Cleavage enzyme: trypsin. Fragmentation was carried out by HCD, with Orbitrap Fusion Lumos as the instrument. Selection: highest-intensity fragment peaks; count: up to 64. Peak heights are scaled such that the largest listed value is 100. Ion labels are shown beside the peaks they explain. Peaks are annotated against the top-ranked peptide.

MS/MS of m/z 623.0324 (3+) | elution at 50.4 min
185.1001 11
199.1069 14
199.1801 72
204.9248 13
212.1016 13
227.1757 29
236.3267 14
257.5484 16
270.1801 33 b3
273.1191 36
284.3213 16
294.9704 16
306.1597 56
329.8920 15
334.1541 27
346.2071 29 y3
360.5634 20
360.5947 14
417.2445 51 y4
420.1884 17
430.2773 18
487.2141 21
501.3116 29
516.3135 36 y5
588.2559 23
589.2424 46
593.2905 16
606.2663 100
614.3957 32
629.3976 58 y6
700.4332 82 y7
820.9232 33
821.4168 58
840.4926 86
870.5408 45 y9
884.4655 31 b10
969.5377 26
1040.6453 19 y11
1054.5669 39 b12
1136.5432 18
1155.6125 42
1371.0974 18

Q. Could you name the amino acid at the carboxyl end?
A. Residue: lysine (K).

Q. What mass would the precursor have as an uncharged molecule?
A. In daltons, 1866.075, from (m/z − 1.00728) × 3.

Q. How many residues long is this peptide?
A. 20 residues in total.

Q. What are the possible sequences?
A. LGVIGAGQMGLGIALVAAQK
Confidence in the match: confident, 99%
Likely co-fragmented peptide: LLANGDKWEPELAAAIR (3+), giving b2 227.1757, y4 430.2773, y5 501.3116, y6 614.3957, y8 840.4926, y9 969.5377, y10 1155.6125